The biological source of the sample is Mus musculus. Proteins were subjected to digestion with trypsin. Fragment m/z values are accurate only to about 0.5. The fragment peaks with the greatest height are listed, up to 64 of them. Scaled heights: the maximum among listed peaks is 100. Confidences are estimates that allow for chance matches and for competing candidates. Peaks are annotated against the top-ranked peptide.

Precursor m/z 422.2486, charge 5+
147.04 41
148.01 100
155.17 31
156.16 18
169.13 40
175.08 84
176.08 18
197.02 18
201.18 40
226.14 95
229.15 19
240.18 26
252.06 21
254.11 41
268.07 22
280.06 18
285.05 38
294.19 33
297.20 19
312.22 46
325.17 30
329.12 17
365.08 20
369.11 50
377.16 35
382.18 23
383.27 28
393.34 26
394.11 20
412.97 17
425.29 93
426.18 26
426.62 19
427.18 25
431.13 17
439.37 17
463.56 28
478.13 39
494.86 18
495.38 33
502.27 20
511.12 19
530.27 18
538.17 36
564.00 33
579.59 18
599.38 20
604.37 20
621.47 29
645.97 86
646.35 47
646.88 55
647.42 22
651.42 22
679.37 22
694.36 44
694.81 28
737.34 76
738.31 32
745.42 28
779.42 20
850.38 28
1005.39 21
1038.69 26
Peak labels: 175.08 y1, 294.19 y2-H2O, 297.20 a3, 312.22 y2, 325.17 b3, 425.29 y3, 426.18 y3 isotope, 431.13 y11^3+, 463.56 y12^3+, 538.17 y4, 604.37 b6-NH3, 621.47 b6, 645.97 y11^2+, 651.42 y5, 694.36 y12^2+, 779.42 y14^2+
Assignment: VKPQPAVPPRPSSDLILHR
Assignment confidence: 99%
Modifications: none
Chemical formula: C95H159N29O25
Calculated mass: 2106.2062 Da
Precursor mass error: +0.2 ppm
Explained intensity: 30%
Backbone bonds with an ion: 10 of 18
Protein match: Neutrophil cytosol factor 1 (Ncf1, Q09014)
Residues: 359-377
Organism: Mus musculus